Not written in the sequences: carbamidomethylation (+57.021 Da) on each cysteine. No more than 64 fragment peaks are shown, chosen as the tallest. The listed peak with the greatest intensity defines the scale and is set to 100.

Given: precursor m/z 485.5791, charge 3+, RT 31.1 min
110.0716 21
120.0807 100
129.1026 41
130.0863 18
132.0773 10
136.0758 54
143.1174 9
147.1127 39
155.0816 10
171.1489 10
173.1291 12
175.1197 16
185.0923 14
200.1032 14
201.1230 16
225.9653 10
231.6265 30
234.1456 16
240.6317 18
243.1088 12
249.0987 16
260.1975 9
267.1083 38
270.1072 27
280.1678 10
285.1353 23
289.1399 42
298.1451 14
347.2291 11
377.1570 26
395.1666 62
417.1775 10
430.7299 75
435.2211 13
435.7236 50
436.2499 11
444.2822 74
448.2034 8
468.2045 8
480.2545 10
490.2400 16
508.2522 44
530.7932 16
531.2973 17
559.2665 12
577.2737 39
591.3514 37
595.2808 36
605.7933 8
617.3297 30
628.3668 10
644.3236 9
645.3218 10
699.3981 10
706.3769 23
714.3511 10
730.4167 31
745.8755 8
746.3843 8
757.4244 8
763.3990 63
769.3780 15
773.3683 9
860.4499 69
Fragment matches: {"y1+": 147.1127, "y2+": 260.1975, "y3+": 347.2291, "y4+": 444.2822, "y5+": 591.3514, "y6+": 706.3769, "y7+": 763.3990, "y8+": 860.4499, "y8++": 430.7299, "y10++": 530.7932, "b2+": 267.1083, "b3+": 395.1666, "b4+": 508.2522, "b5+": 595.2808, "b5++": 298.1451, "y1-H2O+": 129.1026, "y1-NH3+": 130.0863, "b2-H2O+": 249.0987, "b3-H2O+": 377.1570, "b4-H2O+": 490.2400, "b5-H2O+": 577.2737, "b5-H2O++": 289.1399, "a4+": 480.2545, "int. PG": 155.0816, "int. IS-CO": 173.1291, "int. SP": 185.0923, "int. IS": 201.1230, "int. PGD": 270.1072, "int. PGDF": 417.1775, "imm(H)": 110.0716, "imm(F)": 120.0807, "y10++ iso1": 531.2973}
Leading candidate: EHQISPGDFPSLK - 99%
Theoretical neutral mass: 1453.7201 Da
Precursor error: -3.2 ppm
Explained intensity: 68%
Observed mass: 1453.715 Da
Stretches of unproven order: E1-H2

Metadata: Derived from Scophthalmus maximus. Turbot were injected intraperitoneally with PBS, live Edwardsiella piscicida EIB202, or inactivated EIB202 to test how immune stimulation changes the liver lipid droplet proteome. Liver lipid droplets were isolated 48 hours after injection and analysed by label-free quantitative proteomics. Experimental condition: material: liver lipid droplets; time: 48 hours post-injection; treatment: PBS injection (control). Proteolysis was carried out with trypsin. Peptides were fragmented with HCD and the spectra were recorded on Q Exactive HF.